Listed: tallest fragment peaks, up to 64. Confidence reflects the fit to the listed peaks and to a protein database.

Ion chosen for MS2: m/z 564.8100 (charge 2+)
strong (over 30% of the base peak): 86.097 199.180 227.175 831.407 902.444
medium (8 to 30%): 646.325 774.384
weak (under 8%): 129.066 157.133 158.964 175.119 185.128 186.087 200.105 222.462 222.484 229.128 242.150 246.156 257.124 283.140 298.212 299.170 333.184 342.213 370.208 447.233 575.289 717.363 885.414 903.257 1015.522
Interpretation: LIAGGAAQNSAR
Estimated confidence: high, 99%
Modifications: none
Chemical formula: C46H81N17O16
Theoretical neutral mass: 1127.6047 Da
Mass error: +0.6 ppm
Share of listed intensity explained: 97%
Cleavages seen: 11 of 11
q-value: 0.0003
Measured neutral mass: 1127.605 Da
Residues whose order the peaks leave open: none
What each peak is: {"Imm-L/I": 86.097, "internal-AG": 129.066, "internal-IA-CO": 157.133, "y1": 175.119, "internal-IA": 185.128, "internal-AGG": 186.087, "a2": 199.180, "internal-AQ": 200.105, "b2": 227.175, "y2-NH3": 229.128, "internal-IAG": 242.150, "y2": 246.156, "internal-AGGA": 257.124, "b3": 298.212, "internal-IAGG": 299.170, "y3": 333.184, "y4": 447.233, "y5": 575.289, "y6": 646.325, "y7": 717.363, "y8": 774.384, "y9": 831.407, "y10-NH3": 885.414, "y10": 902.444, "y11": 1015.522}

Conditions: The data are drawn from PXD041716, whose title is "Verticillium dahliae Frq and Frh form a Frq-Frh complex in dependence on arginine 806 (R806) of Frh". organism=Verticillium dahliae JR2. Sample details: strain: JR2; material: mycelium; medium: simulated xylem medium; time: 2 days; extract: GFP pull-down eluate. Cleaved with trypsin. The peptides were measured on Q Exactive HF. Note that fragments of known charge are reported as if singly charged.